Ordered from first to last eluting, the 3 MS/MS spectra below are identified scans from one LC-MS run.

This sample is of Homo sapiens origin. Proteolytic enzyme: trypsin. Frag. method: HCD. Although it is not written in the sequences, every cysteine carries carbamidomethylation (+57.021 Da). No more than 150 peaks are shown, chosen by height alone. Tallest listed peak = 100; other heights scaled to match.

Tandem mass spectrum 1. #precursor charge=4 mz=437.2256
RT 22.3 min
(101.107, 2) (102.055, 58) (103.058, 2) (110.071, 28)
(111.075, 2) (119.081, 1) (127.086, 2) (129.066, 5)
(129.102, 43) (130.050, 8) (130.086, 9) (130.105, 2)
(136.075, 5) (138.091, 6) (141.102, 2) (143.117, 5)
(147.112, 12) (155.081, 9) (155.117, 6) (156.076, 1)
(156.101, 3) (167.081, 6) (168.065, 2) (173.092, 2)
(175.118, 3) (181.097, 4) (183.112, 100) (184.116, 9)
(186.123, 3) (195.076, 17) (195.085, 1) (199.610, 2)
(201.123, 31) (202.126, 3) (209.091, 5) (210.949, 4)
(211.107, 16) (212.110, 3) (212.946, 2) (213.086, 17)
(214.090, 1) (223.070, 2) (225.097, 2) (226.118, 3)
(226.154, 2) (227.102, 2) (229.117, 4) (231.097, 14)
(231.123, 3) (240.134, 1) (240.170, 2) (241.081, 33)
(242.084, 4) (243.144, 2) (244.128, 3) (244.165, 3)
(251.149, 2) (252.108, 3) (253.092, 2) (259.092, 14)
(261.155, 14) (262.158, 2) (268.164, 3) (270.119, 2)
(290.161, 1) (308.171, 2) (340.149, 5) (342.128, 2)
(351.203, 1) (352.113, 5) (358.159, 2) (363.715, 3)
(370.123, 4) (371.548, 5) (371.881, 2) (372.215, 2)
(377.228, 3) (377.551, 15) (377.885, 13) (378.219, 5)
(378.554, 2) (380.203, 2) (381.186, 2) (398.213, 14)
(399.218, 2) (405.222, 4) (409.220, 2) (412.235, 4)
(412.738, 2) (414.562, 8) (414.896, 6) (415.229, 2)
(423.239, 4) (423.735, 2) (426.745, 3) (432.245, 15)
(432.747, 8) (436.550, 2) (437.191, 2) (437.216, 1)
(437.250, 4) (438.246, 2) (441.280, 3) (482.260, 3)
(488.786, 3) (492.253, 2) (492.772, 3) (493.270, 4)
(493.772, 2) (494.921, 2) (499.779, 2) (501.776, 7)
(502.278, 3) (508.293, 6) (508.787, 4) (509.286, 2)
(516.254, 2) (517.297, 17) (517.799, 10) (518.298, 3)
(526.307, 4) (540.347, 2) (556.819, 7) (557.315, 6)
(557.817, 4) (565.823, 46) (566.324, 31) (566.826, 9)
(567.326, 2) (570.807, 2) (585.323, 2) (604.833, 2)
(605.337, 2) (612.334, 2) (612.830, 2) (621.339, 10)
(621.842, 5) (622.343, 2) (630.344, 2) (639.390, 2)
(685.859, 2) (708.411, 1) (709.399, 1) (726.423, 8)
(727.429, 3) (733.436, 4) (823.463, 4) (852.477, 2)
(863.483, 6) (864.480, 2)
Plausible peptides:
1. EVEEEPGIHSLKHNK, probability 0.99
Taxon: Homo sapiens; Precursor neutral mass: 1744.873 Da
Assignments: 147.112 is y_1; 261.155 is y_2; 398.213 is y_3; 199.610 is y_3(2+); 526.307 is y_4; 639.390 is y_5; 726.423 is y_6; 363.715 is y_6(2+); 863.483 is y_7; 432.245 is y_7(2+); 488.786 is y_8(2+); 517.297 is y_9(2+); 565.823 is y_10(2+); 377.551 is y_10(3+); 630.344 is y_11(2+); 229.117 is b_2; 358.159 is b_3; 129.102 is y_1-H2O; 130.086 is y_1-NH3; 243.144 is y_2-H2O; 244.128 is y_2-NH3; 380.203 is y_3-H2O; 381.186 is y_3-NH3; 708.411 is y_6-H2O; 709.399 is y_6-NH3; 423.239 is y_7-H2O(2+); 423.735 is y_7-NH3(2+); 508.293 is y_9-H2O(2+); 508.787 is y_9-NH3(2+); 556.819 is y_10-H2O(2+); 621.339 is y_11-H2O(2+); 685.859 is y_12-H2O(2+); 211.107 is b_2-H2O; 340.149 is b_3-H2O; 102.055 is a_1; 201.123 is a_2; 127.086 is internal-PG-CO; 155.081 is internal-PG; 209.091 is internal-EP-H2O; 225.097 is internal-HS; 227.102 is internal-EP; 231.097 is internal-EE-CO; 241.081 is internal-EE-H2O; 251.149 is internal-IH; 252.108 is internal-HN; 259.092 is internal-EE; 268.164 is internal-PGI; 308.171 is internal-GIH; 405.222 is internal-PGIH; 492.253 is internal-PGIHS; 605.337 is internal-PGIHSL; 101.107 is K immonium; 110.071 is H immonium; 103.058 is a_1+i; 111.075 is H immonium+i; 130.105 is y_1-H2O+i; 202.126 is a_2+i; 212.110 is b_2-H2O+i; 242.084 is internal-EE-H2O+i; 262.158 is y_2+i; 377.885 is y_10(3+)+i; 378.219 is y_10(3+)+2i; 378.554 is y_10(3+)+3i; 399.218 is y_3+i; 432.747 is y_7(2+)+i; 509.286 is y_9-NH3(2+)+i; 517.799 is y_9(2+)+i; 518.298 is y_9(2+)+2i; 557.315 is y_10-H2O(2+)+i; 557.817 is y_10-H2O(2+)+2i; 566.324 is y_10(2+)+i; 566.826 is y_10(2+)+2i; 567.326 is y_10(2+)+3i; 621.842 is y_11-H2O(2+)+i; 622.343 is y_11-H2O(2+)+2i; 727.429 is y_6+i; 864.480 is y_7+i

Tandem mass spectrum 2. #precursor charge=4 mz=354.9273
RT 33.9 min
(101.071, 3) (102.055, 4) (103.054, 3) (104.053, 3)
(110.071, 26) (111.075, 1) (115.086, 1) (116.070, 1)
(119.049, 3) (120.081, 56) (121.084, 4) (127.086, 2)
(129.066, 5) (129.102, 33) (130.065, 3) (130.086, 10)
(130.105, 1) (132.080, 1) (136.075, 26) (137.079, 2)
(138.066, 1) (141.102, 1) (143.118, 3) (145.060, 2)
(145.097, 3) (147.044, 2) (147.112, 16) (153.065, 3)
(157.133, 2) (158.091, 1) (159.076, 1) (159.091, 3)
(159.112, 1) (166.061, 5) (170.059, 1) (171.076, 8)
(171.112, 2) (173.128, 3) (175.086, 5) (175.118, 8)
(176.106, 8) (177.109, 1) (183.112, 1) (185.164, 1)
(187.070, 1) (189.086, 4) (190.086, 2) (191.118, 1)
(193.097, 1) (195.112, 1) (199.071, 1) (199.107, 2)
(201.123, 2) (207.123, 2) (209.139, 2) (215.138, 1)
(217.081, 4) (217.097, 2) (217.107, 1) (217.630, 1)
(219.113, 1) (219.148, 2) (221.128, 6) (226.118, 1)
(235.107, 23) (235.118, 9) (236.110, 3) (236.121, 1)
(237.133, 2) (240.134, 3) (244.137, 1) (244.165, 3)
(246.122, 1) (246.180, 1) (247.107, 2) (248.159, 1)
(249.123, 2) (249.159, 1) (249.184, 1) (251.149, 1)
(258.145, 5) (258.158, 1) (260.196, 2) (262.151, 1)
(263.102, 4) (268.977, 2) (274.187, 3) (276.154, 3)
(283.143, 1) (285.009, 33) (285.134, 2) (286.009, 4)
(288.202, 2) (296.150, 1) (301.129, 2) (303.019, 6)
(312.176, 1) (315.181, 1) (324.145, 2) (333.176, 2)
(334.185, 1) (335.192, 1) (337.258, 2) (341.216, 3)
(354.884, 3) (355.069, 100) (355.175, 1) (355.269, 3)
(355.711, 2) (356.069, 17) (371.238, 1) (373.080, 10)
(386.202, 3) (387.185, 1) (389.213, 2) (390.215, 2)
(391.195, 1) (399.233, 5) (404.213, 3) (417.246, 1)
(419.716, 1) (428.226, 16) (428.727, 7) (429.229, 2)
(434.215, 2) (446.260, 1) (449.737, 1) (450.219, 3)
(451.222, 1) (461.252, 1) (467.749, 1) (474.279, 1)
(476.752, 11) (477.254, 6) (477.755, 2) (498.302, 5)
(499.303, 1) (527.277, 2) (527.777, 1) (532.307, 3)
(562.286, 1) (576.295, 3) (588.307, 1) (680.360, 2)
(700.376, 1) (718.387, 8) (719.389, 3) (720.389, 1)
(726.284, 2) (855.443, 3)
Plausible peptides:
1. TDFTPHWKQEK, probability 0.99
Taxon: Homo sapiens; Precursor neutral mass: 1415.680 Da
Assignments: 147.112 is y_1; 276.154 is y_2; 404.213 is y_3; 532.307 is y_4; 718.387 is y_5; 240.134 is y_5(3+); 855.443 is y_6; 428.226 is y_6(2+); 476.752 is y_7(2+); 527.277 is y_8(2+); 217.081 is b_2; 129.102 is y_1-H2O; 130.086 is y_1-NH3; 258.145 is y_2-H2O; 386.202 is y_3-H2O; 387.185 is y_3-NH3; 700.376 is y_5-H2O; 419.716 is y_6-NH3(2+); 467.749 is y_7-H2O(2+); 199.071 is b_2-H2O; 189.086 is a_2; 101.071 is Q immonium; 102.055 is E immonium; 110.071 is H immonium; 120.081 is F immonium; 159.091 is W immonium; 111.075 is H immonium+i; 121.084 is F immonium+i; 130.105 is y_1-H2O+i; 428.727 is y_6(2+)+i; 429.229 is y_6(2+)+2i; 477.254 is y_7(2+)+i; 477.755 is y_7(2+)+2i; 527.777 is y_8(2+)+i; 719.389 is y_5+i; 720.389 is y_5+2i

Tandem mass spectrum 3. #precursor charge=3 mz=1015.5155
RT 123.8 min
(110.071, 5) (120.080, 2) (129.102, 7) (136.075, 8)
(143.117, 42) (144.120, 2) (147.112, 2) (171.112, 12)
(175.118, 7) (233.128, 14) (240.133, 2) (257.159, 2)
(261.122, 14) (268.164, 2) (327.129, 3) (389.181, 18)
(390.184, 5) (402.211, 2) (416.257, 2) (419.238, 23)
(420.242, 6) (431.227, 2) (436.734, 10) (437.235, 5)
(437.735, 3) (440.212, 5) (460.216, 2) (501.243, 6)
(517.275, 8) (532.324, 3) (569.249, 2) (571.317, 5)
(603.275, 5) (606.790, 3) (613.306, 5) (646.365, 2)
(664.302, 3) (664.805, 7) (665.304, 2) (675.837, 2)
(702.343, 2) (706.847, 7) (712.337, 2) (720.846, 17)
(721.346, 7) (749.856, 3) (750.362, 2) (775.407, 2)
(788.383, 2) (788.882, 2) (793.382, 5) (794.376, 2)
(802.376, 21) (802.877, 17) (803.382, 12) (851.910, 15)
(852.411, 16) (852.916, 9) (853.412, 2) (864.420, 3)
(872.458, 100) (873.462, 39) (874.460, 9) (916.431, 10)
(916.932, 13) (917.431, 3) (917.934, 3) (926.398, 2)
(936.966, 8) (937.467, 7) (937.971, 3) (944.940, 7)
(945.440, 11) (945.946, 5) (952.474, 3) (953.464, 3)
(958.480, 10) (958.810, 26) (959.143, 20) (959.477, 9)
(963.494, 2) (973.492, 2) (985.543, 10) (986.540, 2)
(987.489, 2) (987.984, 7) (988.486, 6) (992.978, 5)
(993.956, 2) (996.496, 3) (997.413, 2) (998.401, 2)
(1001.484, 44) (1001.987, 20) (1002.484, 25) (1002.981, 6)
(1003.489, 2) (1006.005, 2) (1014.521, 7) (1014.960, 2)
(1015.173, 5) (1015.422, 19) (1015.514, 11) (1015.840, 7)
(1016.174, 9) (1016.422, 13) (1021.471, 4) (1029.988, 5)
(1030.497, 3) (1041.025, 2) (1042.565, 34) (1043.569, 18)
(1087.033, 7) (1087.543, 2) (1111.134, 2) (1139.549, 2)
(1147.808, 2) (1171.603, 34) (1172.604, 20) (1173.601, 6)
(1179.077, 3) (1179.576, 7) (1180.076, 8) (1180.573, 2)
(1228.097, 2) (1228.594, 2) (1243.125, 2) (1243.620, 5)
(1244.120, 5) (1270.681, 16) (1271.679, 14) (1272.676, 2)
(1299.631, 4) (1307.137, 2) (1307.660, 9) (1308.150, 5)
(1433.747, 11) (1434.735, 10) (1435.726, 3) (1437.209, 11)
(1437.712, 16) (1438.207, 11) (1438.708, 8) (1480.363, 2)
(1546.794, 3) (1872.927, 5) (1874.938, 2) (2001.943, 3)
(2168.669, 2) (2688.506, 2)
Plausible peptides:
1. AVPYQKFEAHPNDLYVEGLPENIPFR picked at isotope +1, probability 0.90
Taxon: Homo sapiens; Precursor neutral mass: 3043.525 Da (M+1 peak)
Assignments: 175.118 is y_1; 419.238 is y_3; 532.324 is y_4; 646.365 is y_5; 775.407 is y_6; 872.458 is y_7; 436.734 is y_7(2+); 985.543 is y_8; 1042.565 is y_9; 1270.681 is y_11; 1433.747 is y_12; 1041.025 is y_18(2+); 1179.077 is y_20(2+); 1243.125 is y_21(2+); 1437.209 is y_24(2+); 958.480 is y_24(3+); 171.112 is b_2; 268.164 is b_3; 431.227 is b_4; 963.494 is b_8; 1872.927 is b_16; 936.966 is b_16(2+); 1001.484 is b_17(2+); 1029.988 is b_18(2+); 402.211 is y_3-NH3; 996.496 is y_17-H2O(2+); 992.978 is b_17-NH3(2+); 143.117 is a_2; 1015.173 is prec(3+); 233.128 is internal-PY-CO; 257.159 is internal-QK; 261.122 is internal-PY; 327.129 is internal-PND; 389.181 is internal-PYQ; 440.212 is internal-PNDL; 517.275 is internal-PYQK; 603.275 is internal-PNDLY; 702.343 is internal-PNDLYV; 793.382 is internal-PYQKFE; 110.071 is H immonium; 120.080 is F immonium; 136.075 is Y immonium; 144.120 is a_2+i; 390.184 is internal-PYQ+i; 420.242 is y_3+i; 437.235 is y_7(2+)+i; 437.735 is y_7(2+)+2i; 873.462 is y_7+i; 874.460 is y_7+2i; 937.467 is b_16(2+)+i; 937.971 is b_16(2+)+2i; 958.810 is y_24(3+)+i; 959.143 is y_24(3+)+2i; 959.477 is y_24(3+)+3i; 986.540 is y_8+i; 1001.987 is b_17(2+)+i; 1002.484 is b_17(2+)+2i; 1002.981 is b_17(2+)+3i; 1015.514 is prec(3+)+i; 1015.840 is prec(3+)+2i; 1016.174 is prec(3+)+3i; 1030.497 is b_18(2+)+i; 1043.569 is y_9+i; 1179.576 is y_20(2+)+i; 1180.076 is y_20(2+)+2i; 1180.573 is y_20(2+)+3i; 1243.620 is y_21(2+)+i; 1244.120 is y_21(2+)+2i; 1271.679 is y_11+i; 1272.676 is y_11+2i; 1437.712 is y_24(2+)+i; 1438.207 is y_24(2+)+2i; 1438.708 is y_24(2+)+3i